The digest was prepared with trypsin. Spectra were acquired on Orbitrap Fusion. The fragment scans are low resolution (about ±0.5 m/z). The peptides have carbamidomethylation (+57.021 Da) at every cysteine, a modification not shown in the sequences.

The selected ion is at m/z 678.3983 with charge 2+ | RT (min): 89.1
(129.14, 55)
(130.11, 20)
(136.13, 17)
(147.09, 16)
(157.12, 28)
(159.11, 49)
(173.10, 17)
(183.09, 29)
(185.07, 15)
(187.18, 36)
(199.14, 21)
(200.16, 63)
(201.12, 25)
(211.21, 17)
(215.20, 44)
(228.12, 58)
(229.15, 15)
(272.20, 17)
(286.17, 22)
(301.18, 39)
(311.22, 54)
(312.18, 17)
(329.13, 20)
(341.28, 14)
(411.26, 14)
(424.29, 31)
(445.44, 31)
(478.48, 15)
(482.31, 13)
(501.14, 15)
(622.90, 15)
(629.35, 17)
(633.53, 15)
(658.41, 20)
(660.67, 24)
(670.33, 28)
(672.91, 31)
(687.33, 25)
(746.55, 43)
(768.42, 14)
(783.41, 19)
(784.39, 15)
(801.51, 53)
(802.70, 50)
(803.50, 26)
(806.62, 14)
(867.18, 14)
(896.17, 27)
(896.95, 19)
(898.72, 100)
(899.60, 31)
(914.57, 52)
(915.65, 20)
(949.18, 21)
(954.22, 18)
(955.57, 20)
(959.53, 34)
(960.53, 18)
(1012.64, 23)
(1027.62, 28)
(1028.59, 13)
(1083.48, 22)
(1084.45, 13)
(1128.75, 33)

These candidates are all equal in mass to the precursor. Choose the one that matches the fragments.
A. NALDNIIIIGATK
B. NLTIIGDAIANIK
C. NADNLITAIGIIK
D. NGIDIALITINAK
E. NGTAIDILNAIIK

Selected: B, NLTIIGDAIANIK. Matches (b and y ions) = 2 for A, 9 for B, 2 for C, 3 for D and 5 for E.

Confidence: 0.99
Fragment assignments: 129.14 -> y1-H2O, 147.09 -> y1, 200.16 -> a2, 211.21 -> b2-NH3, 228.12 -> b2, 301.18 -> a3, 311.22 -> b3-H2O, 329.13 -> b3, 424.29 -> b4-H2O, 445.44 -> y4, 629.35 -> y6, 801.51 -> y8, 914.57 -> y9, 915.65 -> y9+i, 1027.62 -> y10, 1028.59 -> y10+i, 1128.75 -> y11